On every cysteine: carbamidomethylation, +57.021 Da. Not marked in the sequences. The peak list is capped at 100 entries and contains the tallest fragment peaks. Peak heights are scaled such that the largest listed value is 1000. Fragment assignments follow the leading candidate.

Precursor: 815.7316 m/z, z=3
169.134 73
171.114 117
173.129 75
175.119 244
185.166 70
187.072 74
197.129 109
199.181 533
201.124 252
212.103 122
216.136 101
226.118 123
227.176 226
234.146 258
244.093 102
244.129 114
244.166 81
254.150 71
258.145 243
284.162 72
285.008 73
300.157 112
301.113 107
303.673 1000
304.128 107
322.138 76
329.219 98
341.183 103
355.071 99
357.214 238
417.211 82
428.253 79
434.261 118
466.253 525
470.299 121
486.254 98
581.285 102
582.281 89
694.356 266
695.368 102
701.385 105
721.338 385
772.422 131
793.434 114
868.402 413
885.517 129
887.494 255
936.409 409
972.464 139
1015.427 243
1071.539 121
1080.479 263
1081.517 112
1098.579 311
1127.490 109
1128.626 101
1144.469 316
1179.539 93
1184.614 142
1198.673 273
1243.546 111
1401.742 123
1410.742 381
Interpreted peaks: 234.146 is y2 +SK; 434.261 is y4 +SL; 721.338 is y7 +GDD; 868.402 is y8 +F; 1015.427 is y9 +M(+15.99); 1144.469 is y10 +E; 1243.546 is y11 +V; 227.176 is b2 +LI; 470.299 is b5 +SGV; 216.136 is y2-H2O; 329.219 is y3-H2O; 1080.479 is y10-CH4SO; 1184.614 is b12-H2O; 199.181 is a2; 226.118 is internal-SGV-H2O; 244.129 is internal-SGV; 258.145 is internal-ISG; 301.113 is internal-GQD; 357.214 is internal-ISGV
Matches:
- LISGVLAGQDFTVEM(+15.99)FGDDSLSK (90%)
Mods: oxidation on M15
Elemental formula: C107H169N25O38S
Monoisotopic mass: 2444.1781 Da
Precursor error: -2.1 ppm
Bond coverage: 9 of 22
Protein: 3-phosphoshikimate 1-carboxyvinyltransferase (aroA, Q8DUV8)
Residues: 97-119
Organism: Streptococcus mutans

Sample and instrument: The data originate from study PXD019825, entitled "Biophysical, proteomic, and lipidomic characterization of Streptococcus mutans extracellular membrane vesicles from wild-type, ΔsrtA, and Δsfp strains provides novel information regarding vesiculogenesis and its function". The sample material stems from Streptococcus mutans serotype C. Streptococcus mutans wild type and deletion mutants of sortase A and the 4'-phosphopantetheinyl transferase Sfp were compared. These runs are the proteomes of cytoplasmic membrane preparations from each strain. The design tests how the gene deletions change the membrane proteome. The sample was digested using trypsin. The spectra were recorded on Q Exactive HF.